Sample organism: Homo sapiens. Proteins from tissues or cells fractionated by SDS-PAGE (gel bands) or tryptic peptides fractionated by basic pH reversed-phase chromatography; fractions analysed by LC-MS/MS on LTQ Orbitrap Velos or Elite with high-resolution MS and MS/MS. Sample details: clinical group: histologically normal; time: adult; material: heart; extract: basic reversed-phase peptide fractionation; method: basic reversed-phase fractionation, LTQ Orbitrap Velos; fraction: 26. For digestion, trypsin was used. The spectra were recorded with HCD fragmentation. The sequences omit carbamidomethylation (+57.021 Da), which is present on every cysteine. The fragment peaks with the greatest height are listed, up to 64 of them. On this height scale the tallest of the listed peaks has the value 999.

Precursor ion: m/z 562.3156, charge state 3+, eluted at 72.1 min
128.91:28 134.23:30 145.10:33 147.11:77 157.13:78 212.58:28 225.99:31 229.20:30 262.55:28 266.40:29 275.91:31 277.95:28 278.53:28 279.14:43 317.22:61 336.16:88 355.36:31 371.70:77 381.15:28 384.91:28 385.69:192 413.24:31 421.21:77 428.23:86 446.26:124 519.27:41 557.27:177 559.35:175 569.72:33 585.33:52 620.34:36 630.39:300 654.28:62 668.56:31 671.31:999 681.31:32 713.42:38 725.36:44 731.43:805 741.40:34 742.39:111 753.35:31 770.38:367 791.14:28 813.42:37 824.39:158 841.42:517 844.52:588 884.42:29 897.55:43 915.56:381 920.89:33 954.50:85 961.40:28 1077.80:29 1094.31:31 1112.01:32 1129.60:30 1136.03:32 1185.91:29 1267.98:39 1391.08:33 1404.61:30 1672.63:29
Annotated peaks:
147.11 y1
317.22 y3
446.26 y4
559.35 y5
630.39 y6
731.43 y7
844.52 y8
915.56 y9
428.23 b3
557.27 b4
279.14 b4²⁺
671.31 b5
336.16 b5²⁺
770.38 b6
385.69 b6²⁺
841.42 b7
421.21 b7²⁺
954.50 b8
620.34 b11²⁺
713.42 y7-H2O
897.55 y9-H2O
654.28 b5-NH3
753.35 b6-NH3
824.39 b7-NH3
519.27 b9-H2O²⁺
742.39 a6
813.42 a7
Peptide matches:
  (carb)-REVENVAITALEGLK: 99%
Calculated mass: 1683.9155 Da | Mass error: +5.6 ppm | Backbone bonds with an ion: 11 of 14 | Organism: Homo sapiens